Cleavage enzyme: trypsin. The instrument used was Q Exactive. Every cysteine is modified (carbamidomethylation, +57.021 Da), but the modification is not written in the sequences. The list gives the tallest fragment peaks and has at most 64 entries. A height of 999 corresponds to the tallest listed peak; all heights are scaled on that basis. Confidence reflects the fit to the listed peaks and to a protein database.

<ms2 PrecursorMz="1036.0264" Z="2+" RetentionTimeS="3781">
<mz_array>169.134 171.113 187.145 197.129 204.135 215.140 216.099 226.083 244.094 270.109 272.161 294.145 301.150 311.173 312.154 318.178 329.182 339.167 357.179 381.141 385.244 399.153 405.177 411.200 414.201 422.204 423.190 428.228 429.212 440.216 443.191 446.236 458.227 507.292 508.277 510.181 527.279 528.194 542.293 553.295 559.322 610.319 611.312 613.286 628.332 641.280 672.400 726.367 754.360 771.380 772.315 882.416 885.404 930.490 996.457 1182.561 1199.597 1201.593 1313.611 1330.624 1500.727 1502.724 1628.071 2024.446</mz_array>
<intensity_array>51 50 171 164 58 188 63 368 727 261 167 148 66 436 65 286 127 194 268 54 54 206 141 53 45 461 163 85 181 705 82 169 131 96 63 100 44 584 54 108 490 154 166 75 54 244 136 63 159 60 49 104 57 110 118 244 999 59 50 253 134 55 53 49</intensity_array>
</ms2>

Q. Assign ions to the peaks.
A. 204.135: y2, 318.178: y3, 446.236: y4, 559.322: y5, 672.400: y6, 930.490: y8, 1199.597: y11, 1330.624: y12, 1500.727: y14, 244.094: b2, 357.179: b3, 458.227: b4, 628.332: b6, 301.150: y3-NH3, 428.228: y4-H2O, 429.212: y4-NH3, 542.293: y5-NH3, 1182.561: y11-NH3, 1313.611: y12-NH3, 226.083: b2-H2O, 339.167: b3-H2O, 440.216: b4-H2O, 553.295: b5-H2O, 610.319: b6-H2O, 611.312: b6-NH3, 216.099: a2, 329.182: a3, 171.113: internal-IG, 187.145: internal-IT-CO, 197.129: internal-IT-H2O, 215.140: internal-IT, 270.109: internal-PGD, 272.161: internal-TIG, 385.244: internal-ITIG, 399.153: internal-PGDE, 528.194: internal-PGDEE, 641.280: internal-PGDEEI

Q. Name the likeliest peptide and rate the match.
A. ENITIGIMPGDEEILQNGK
Estimated confidence: 99%
Next best: none in contention

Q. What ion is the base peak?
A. m/z: 1199.597 | Ion: y11 | Description: the last 11 residues (PGDEEILQNGK), charge 1+

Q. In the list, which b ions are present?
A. b2, b3, b4 and b6.

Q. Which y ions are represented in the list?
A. y2, y3, y4, y5, y6, y8, y11, y12 and y14.

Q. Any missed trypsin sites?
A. No.